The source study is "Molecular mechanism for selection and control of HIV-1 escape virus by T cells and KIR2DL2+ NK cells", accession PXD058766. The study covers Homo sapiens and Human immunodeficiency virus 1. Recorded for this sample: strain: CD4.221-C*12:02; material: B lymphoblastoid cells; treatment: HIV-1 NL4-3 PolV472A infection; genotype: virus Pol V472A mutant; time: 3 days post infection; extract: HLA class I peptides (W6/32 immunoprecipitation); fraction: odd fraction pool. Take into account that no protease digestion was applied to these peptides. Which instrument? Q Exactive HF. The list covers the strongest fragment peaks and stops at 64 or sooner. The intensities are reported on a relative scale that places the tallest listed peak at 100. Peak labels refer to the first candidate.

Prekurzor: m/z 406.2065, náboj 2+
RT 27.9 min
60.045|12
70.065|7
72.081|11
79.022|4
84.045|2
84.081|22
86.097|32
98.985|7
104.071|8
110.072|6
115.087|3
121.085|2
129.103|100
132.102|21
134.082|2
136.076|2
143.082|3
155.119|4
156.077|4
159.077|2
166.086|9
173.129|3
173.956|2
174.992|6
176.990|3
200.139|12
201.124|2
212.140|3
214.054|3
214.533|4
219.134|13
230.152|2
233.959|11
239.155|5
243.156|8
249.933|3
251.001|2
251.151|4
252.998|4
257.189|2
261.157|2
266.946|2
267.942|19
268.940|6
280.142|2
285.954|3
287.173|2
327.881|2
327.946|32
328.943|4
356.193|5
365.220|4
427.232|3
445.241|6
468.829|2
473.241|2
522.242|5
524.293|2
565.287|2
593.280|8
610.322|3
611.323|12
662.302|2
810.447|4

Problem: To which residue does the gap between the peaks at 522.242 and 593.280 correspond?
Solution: gap=71.038; residue=alanine (A); residue mass=71.037

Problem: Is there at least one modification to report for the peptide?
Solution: Nope.

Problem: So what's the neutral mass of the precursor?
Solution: 810.398 Da, where the mass equals 2 times (m/z − 1.00728).

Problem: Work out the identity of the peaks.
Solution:
m/z 132.102: y1 +L
m/z 219.134: y2 +S
m/z 143.082: b2 +AA
m/z 280.142: b3 +H
m/z 522.242: b6 +GGQ
m/z 593.280: b7 +A
m/z 201.124: y2-H2O
m/z 662.302: b8-H2O
m/z 115.087: a2
m/z 565.287: a7
m/z 60.045: immonium S
m/z 84.045: immonium Q-NH3
m/z 86.097: immonium L/I
m/z 110.072: immonium H

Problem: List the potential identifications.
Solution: AAHGGQASL (very high, 99%)

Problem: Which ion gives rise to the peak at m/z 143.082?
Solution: The signal at m/z 143.082 corresponds to b2, namely the first 2 residues (AA), charge 1+.

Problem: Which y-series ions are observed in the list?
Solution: y1 and y2.

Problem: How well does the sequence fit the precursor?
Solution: The m/z calculates to 406.2065, so the error is 0.0 ppm.

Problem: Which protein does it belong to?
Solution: YEATS domain-containing protein 2 (YEATS2, Q9ULM3, Homo sapiens), residues 913 to 921.